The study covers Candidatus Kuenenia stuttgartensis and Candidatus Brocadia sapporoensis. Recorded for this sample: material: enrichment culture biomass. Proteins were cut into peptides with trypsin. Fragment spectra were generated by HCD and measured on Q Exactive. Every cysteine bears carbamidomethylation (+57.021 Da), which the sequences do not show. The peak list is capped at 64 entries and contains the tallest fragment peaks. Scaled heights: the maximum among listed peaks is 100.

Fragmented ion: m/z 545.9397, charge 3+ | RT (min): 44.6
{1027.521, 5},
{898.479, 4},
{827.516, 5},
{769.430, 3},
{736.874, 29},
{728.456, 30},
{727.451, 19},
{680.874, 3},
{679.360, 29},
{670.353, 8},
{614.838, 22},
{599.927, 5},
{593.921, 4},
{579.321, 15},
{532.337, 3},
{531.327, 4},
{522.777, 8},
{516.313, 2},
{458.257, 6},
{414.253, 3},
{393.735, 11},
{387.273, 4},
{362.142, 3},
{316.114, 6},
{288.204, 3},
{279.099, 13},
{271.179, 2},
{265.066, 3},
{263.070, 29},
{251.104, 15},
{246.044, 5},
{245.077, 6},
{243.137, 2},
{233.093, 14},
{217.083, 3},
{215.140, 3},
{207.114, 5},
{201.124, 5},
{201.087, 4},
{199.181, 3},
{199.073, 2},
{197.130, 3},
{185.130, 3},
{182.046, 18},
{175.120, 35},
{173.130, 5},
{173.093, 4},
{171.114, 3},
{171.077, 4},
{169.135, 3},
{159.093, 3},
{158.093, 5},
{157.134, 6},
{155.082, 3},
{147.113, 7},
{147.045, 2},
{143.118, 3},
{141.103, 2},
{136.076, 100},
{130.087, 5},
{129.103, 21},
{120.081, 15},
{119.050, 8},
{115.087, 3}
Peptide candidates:
- YDEALEENREVLR, 99%
PTMs: none
Calculated mass: 1634.7900 Da
Fragment ions:
immonium Y 136.076
int. AL-CO 157.134
y1-NH3 158.093
int. EA-CO 173.093
y1 175.120
int. AL 185.130
int. EA 201.087
int. LE-CO 215.140
int. DE-CO 217.083
int. LE 243.137
int. DE 245.077
a2 251.104
y2-NH3 271.179
b2 279.099
y2 288.204
int. DEA 316.114
y3 387.273
y6²⁺ 393.735
y7²⁺ 458.257
y4 516.313
y8²⁺ 522.777
y9²⁺ 579.321
y10²⁺ 614.838
y11-H2O²⁺ 670.353
y11²⁺ 679.360
y12²⁺ 736.874
y6-NH3 769.430
y7-NH3 898.479
y8-NH3 1027.521